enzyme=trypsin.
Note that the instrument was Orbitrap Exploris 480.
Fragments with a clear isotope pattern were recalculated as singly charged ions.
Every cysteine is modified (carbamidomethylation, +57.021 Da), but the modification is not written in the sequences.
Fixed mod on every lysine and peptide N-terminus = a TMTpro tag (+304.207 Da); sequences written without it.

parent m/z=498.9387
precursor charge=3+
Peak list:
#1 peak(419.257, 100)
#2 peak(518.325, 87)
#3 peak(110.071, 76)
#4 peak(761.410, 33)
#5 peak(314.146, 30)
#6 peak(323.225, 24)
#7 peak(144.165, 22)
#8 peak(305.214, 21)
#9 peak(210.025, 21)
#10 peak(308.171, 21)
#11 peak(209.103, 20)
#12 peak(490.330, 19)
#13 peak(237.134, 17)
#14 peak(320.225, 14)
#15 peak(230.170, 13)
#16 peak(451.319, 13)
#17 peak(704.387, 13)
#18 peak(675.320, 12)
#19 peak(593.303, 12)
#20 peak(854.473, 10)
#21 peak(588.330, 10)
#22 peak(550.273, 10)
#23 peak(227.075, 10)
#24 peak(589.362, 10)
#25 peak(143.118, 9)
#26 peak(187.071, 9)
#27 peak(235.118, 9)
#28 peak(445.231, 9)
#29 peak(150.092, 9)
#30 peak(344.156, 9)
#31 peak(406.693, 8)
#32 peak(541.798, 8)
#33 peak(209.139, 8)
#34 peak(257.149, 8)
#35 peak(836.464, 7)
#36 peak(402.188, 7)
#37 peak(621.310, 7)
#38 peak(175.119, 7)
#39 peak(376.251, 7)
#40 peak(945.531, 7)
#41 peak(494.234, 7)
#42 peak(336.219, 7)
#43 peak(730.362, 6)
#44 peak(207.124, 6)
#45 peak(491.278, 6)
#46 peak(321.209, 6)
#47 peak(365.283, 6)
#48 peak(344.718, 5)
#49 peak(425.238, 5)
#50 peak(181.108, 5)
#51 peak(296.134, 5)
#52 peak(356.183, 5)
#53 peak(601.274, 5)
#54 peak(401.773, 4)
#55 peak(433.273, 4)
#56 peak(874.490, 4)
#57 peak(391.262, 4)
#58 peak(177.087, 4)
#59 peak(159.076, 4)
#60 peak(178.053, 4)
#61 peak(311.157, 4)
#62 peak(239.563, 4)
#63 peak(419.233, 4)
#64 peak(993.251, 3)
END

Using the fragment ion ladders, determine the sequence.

Precursor (3+) at m/z 498.9387: neutral mass 1493.794 Da.

Starting from water plus a proton (19.018), the y series reads from the C-terminus:
y2 177.087: +158.069 = maybe A + S, or G + T; order not shown
y3 314.146: +137.059 = H
y5 550.273: +236.127 = maybe H + V; order not shown
y6 621.310: +71.037 = A
End of the y ladder to MH+: 873.49 = an open gap

b ions, from the N-terminus, starting at a proton (1.007):
b1 419.257: +418.250 = N with the terminal +304.21
b2 518.325: +99.068 = V
b3 589.362: +71.037 = A
b4 704.387: +115.025 = D
b5 761.410: +57.023 = G
b6 874.490: +113.080 = L/I
b7 945.531: +71.041 = A

These steps get as far as NVADGLA<gap 236.127>H<gap 158.069>, leaving the gaps open. L is written for L/I.

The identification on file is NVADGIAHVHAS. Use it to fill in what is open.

236.127: HV, 236.127 by calculation
158.069: AS, 158.069 by calculation
Peptide mass: 1493.791 Da (calculated).

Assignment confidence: secure, 99%
What each peak is:
- b1, 419.257
- b2, 518.325
- immonium H, 110.071
- b5, 761.410
- y3, 314.146
- cleaved tag, 305.214
- AHV internal, 308.171
- AH internal, 209.103
- a2, 490.330
- HV internal, 237.134
- b4, 704.387
- y5, 550.273
- b3, 589.362
- AD internal, 187.071
- AHVH internal, 445.231
- b8^2, 541.798
- HV-28 internal, 209.139
- y6, 621.310
- b7, 945.531
- AH-28 internal, 181.108
- y3-18, 296.134
- b6, 874.490
- a1, 391.262
- y2, 177.087
- y2-18, 159.076
- y6^2, 311.157